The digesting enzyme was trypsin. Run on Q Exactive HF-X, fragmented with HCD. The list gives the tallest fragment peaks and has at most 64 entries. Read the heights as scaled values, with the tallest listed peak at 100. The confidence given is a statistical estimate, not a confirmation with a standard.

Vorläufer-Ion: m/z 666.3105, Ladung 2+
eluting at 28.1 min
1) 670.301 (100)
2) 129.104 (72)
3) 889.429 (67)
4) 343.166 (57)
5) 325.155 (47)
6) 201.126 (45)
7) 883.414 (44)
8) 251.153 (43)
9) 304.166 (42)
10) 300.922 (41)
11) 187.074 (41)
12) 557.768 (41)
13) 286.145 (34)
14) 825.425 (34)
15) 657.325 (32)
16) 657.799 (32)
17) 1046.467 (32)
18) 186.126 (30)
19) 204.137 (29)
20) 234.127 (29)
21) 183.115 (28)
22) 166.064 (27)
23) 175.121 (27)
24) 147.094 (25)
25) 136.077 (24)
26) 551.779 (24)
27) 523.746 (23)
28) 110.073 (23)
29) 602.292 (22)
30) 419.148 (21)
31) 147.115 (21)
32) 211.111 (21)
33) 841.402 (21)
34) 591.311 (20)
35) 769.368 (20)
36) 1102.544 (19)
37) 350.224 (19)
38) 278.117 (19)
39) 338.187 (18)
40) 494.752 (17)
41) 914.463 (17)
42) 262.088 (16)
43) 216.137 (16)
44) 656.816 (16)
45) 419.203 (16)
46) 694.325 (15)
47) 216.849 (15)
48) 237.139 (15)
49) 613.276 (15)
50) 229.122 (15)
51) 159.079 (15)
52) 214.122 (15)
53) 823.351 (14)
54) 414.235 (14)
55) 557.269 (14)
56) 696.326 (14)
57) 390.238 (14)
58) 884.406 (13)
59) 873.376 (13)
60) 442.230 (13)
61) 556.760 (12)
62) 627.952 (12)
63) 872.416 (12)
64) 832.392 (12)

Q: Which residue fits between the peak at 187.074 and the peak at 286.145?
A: Taking the difference yields 99.071, in agreement with valine (V), residue mass 99.068.

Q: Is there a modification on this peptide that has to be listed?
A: Yes, it bears deamidation on N10.

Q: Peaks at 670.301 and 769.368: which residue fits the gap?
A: Here the gap is 99.067, a match for valine (V) with its residue mass of 99.068.

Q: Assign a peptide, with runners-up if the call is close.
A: GEVYNVGGHN[Deamidated]ER
Assignment confidence: almost certain

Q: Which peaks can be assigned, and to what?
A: {"175.121": "y1", "304.166": "y2", "613.276": "y5", "670.301": "y6", "769.368": "y7", "883.414": "y8", "1046.467": "y9", "523.746": "y9^2", "187.074": "b2", "286.145": "b3", "159.079": "a2", "657.799": "precursor-NH3^2", "214.122": "int(VGG)", "110.073": "immonium H", "136.077": "immonium Y"}

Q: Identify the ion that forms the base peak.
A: Ion y6 is the peak at m/z 670.301: the last 6 residues (GGHNER), charge 1+.